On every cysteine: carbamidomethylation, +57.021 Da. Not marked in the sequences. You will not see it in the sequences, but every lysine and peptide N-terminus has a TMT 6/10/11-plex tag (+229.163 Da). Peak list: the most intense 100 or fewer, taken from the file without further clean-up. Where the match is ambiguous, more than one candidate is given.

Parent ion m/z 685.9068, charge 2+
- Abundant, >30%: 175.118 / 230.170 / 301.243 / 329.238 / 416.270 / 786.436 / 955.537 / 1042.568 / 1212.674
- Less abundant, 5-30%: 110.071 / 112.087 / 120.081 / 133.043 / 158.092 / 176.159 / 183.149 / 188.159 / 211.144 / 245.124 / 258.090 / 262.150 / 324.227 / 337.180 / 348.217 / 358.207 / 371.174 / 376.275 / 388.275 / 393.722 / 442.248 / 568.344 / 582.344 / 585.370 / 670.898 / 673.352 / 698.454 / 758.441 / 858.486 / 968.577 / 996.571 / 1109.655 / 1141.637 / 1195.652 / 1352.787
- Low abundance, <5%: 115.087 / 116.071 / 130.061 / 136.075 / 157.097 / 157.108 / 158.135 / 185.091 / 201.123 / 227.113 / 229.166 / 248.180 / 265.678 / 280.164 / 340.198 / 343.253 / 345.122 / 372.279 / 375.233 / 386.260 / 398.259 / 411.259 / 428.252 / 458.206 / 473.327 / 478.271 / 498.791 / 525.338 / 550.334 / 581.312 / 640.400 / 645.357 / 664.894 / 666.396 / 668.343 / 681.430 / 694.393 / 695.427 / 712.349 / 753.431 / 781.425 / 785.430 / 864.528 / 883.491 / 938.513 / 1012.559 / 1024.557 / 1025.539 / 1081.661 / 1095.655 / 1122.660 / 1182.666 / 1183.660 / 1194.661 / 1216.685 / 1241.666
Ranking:
1. VSPCLPLLSR (firm, 99%)
Modified residues: only the fixed ones; Monoisotopic mass: 1369.7954 Da; Species: Nematostella vectensis; Neutral mass: 1369.799 Da; Order not fixed by the main ion series: none
Annotation: 112.087: imm(R-NH3), 133.043: imm(C(cam)), 157.097: internal-SP-CO, 157.108: y1-H2O, 158.092: y1-NH3, 175.118: y1, 183.149: internal-LP-CO, 185.091: internal-SP, 201.123: internal-LS, 211.144: internal-LP, 230.170: whole tag, 245.124: y2-NH3, 258.090: internal-PC, 262.150: y2, 301.243: a1, 324.227: internal-LPL, 329.238: b1, 345.122: internal-SPC, 358.207: y3-NH3, 371.174: internal-PCL, 375.233: y3, 388.275: a2, 398.259: b2-H2O, 411.259: internal-PLLS, 416.270: b2, 458.206: internal-SPCL, 478.271: y8^2+, 568.344: y5-NH3, 581.312: internal-PCLPL, 585.370: y5, 645.357: a4, 673.352: b4, 681.430: y6-NH3, 694.393: internal-PCLPLL, 698.454: y6, 758.441: a5, 786.436: b5, 858.486: y7, 883.491: b6, 938.513: y8-NH3, 955.537: y8, 968.577: a7, 996.571: b7, 1024.557: y9-H2O, 1025.539: y9-NH3, 1042.568: y9, 1081.661: a8, 1109.655: b8

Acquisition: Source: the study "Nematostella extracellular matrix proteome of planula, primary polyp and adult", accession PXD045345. The sample was taken from Nematostella vectensis. The sample: material: decellularized mesoglea (extracellular matrix). Digest: trypsin. MS instrument: Q Exactive.